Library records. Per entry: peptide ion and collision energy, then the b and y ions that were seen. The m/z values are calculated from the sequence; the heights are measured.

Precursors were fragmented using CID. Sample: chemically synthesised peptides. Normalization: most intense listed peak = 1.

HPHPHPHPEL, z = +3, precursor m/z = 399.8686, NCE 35
132.102;0.04 [y1]
235.119;0.55 [b2]
248.132;0.01 [y4^2]
261.145;0.02 [y2]
296.658;0.01 [y5^2]
303.648;0.57 [b5^2]
352.175;0.03 [b6^2]
358.197;0.74 [y3]
365.188;0.03 [y6^2]
372.178;0.18 [b3]
413.714;0.38 [y7^2]
420.704;1.00 [b7^2]
469.231;0.11 [b4]
482.243;0.07 [y8^2]
530.770;0.44 [y9^2]
533.752;0.23 [b9^2]
592.309;0.19 [y5]
606.290;0.07 [b5]
703.342;0.02 [b6]
729.368;0.01 [y6]
826.421;0.03 [y7]
840.401;0.01 [b7]

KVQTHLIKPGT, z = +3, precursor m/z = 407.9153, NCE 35
120.066;0.01 [y1]
177.087;0.01 [y2]
228.171;0.03 [b2]
229.142;0.01 [b4^2]
258.163;0.01 [y5^2]
274.140;0.22 [y3]
297.672;0.17 [b5^2]
314.705;0.24 [y6^2]
354.214;0.15 [b6^2]
356.229;0.01 [b3]
383.235;0.11 [y7^2]
402.235;0.27 [y4]
433.758;0.10 [y8^2]
457.277;0.03 [b4]
474.803;0.01 [b8^2]
497.788;0.35 [y9^2]
515.319;0.60 [y5]
523.329;0.01 [b9^2]
547.322;1.00 [y10^2]
551.840;0.02 [b10^2]
594.336;0.24 [b5]
628.403;0.34 [y6]
707.420;0.01 [b6]
765.462;0.03 [y7]
820.504;0.03 [b7]
866.509;0.02 [y8]
948.599;0.01 [b8]
994.568;0.01 [y9]

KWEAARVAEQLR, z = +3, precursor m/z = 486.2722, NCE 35
158.094;0.01 [b2^2]
175.119;0.01 [y1]
258.134;0.01 [b4^2]
273.156;0.01 [y4^2]
288.203;0.01 [y2]
293.653;0.01 [b5^2]
308.674;0.01 [y5^2]
315.182;0.01 [b2]
358.208;0.01 [y6^2]
371.703;0.01 [b6^2]
416.262;0.01 [y3]
421.238;0.01 [b7^2]
436.259;0.01 [y7^2]
444.224;0.01 [b3]
456.756;0.01 [b8^2]
471.778;0.01 [y8^2]
507.296;0.08 [y9^2]
515.261;0.01 [b4]
521.277;0.01 [b9^2]
545.304;0.01 [y4]
571.817;0.19 [y10^2]
585.307;0.01 [b10^2]
586.298;0.01 [b5]
616.341;0.01 [y5]
641.849;0.01 [b11^2]
664.857;1.00 [y11^2]
715.410;0.01 [y6]
742.399;0.01 [b6]
871.511;0.01 [y7]
912.505;0.01 [b8]
942.548;0.01 [y8]
1041.548;0.01 [b9]

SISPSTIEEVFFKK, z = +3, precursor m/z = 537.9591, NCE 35
201.123;0.07 [b2]
275.208;0.01 [y2]
285.176;0.01 [y4^2]
288.155;0.01 [b3]
385.208;0.01 [b4]
399.231;0.02 [y6^2]
422.276;0.01 [y3]
472.240;0.03 [b5]
520.295;0.13 [y8^2]
569.345;0.01 [y4]
570.819;0.01 [y9^2]
573.288;0.01 [b6]
614.335;0.01 [y10^2]
662.861;0.09 [y11^2]
668.413;0.02 [y5]
686.372;0.02 [b7]
706.377;1.00 [y12^2]
733.382;0.01 [b13^2]
762.919;0.01 [y13^2]
797.456;0.01 [y6]
815.415;0.01 [b8]
926.498;0.01 [y7]
944.457;0.01 [b9]
1140.630;0.01 [y9]
1324.715;0.01 [y11]
1337.662;0.01 [b12]

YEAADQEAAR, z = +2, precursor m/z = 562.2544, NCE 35
175.119;0.02 [y1]
246.156;0.05 [y2]
287.651;0.01 [y5^2]
293.113;0.44 [b2]
317.193;0.06 [y3]
345.164;0.01 [y6^2]
364.150;0.16 [b3]
380.683;0.01 [y7^2]
416.201;0.07 [y8^2]
435.187;0.07 [b4]
446.236;0.09 [y4]
480.723;0.02 [y9^2]
550.214;0.06 [b5]
574.294;0.13 [y5]
678.273;0.03 [b6]
689.321;0.33 [y6]
760.358;0.31 [y7]
807.316;0.03 [b7]
831.396;1.00 [y8]
878.353;0.03 [b8]
949.390;0.03 [b9]
960.438;0.03 [y9]

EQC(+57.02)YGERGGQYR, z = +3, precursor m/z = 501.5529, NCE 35
175.119;0.01 [y1]
233.624;0.01 [y3^2]
258.108;0.01 [b2]
262.135;0.01 [y4^2]
290.646;0.01 [y5^2]
338.182;0.02 [y2]
368.696;0.16 [y6^2]
418.139;0.01 [b3]
433.217;0.12 [y7^2]
461.728;1.00 [y8^2]
462.187;0.45 [b7^2]
466.241;0.04 [y3]
519.209;0.01 [b9^2]
523.262;0.02 [y4]
543.260;0.44 [y9^2]
580.284;0.07 [y5]
581.202;0.02 [b4]
583.238;0.01 [b10^2]
623.275;0.44 [y10^2]
638.224;0.01 [b5]
664.770;0.01 [b11^2]
687.304;0.01 [y11^2]
736.385;0.01 [y6]
767.266;0.01 [b6]
865.427;0.01 [y7]
923.368;0.01 [b7]

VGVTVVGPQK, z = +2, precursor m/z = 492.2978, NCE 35
147.113;0.02 [y1]
157.097;0.03 [b2]
256.166;0.13 [b3]
275.171;0.01 [y2]
314.195;0.01 [y6^2]
357.213;0.14 [b4]
364.719;0.02 [y7^2]
372.224;0.17 [y3]
414.253;0.24 [y8^2]
429.246;0.88 [y4]
442.764;0.02 [y9^2]
456.282;0.46 [b5]
528.314;1.00 [y5]
555.350;0.32 [b6]
612.372;0.10 [b7]
627.382;0.28 [y6]
709.424;0.01 [b8]
728.430;0.71 [y7]
827.499;0.09 [y8]
837.483;0.11 [b9]
884.520;0.12 [y9]